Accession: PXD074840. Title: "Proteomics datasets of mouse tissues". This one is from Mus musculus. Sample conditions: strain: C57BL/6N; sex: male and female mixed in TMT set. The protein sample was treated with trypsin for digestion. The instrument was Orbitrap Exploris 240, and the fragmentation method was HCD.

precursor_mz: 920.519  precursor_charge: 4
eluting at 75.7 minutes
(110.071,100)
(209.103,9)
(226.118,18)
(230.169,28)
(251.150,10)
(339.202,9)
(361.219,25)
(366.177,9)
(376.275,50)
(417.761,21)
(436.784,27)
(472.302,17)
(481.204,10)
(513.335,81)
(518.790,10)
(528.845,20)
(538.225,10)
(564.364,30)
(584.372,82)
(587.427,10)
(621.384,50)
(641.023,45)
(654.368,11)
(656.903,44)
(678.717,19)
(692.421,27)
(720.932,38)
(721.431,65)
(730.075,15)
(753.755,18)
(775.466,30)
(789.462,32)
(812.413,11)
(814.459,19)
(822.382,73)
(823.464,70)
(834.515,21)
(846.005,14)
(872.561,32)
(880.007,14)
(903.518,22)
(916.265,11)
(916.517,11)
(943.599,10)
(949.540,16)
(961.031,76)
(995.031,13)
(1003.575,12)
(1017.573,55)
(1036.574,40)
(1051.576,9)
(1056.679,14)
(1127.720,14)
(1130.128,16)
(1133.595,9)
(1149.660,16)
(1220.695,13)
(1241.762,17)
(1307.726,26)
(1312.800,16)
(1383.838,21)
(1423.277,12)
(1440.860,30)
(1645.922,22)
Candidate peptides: {"(tmt)-K(tmt)VADALANAAGHLDDLPGALSALSDLHAHK(tmt)": 0.99}
PTMs: a TMT 6/10/11-plex tag on the N-terminus, a TMT 6/10/11-plex tag on K1 and a TMT 6/10/11-plex tag on K30
Formula: C154[13C]12H271N42[15N]3O48
Theoretical neutral mass: 3678.0462 Da
Backbone bonds with an ion: 26 of 29
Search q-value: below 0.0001
Peak annotations:
imm(H)	110.071
internal HA	209.103
internal PGA	226.118
intact tag	230.169
internal HL	251.150
internal LPGA	339.202
y4^2	361.219
internal HLD	366.177
y1	376.275
y5^2	417.761
b4^2	436.784
b5^2	472.302
internal HLDD	481.204
y2	513.335
y7^2	518.790
b6^2	528.845
b7^2	564.364
y3	584.372
b1	587.427
b8^2	621.384
b15^3	641.023
y10^2	654.368
b9^2	656.903
b16^3	678.717
b10^2	692.421
b11^2	720.932
y4	721.431
b18^3	730.075
b19^3	753.755
b12^2	789.462
y14-H2O^2	814.459
y14^2	823.464
y5	834.515
b13^2	846.005
b4	872.561
y15^2	880.007
b14^2	903.518
precursor-NH3^4	916.265
precursor-NH3^4 13C	916.517
b5	943.599
y6	949.540
b15^2	961.031
y17^2	995.031
b16^2	1017.573
y7	1036.574
y18^2	1051.576
b6	1056.679
b7	1127.720
b19^2	1130.128
y8	1149.660
y9	1220.695
b8	1241.762
y10	1307.726
b9	1312.800
b10	1383.838
b25^2	1423.277
b11	1440.860
y14	1645.922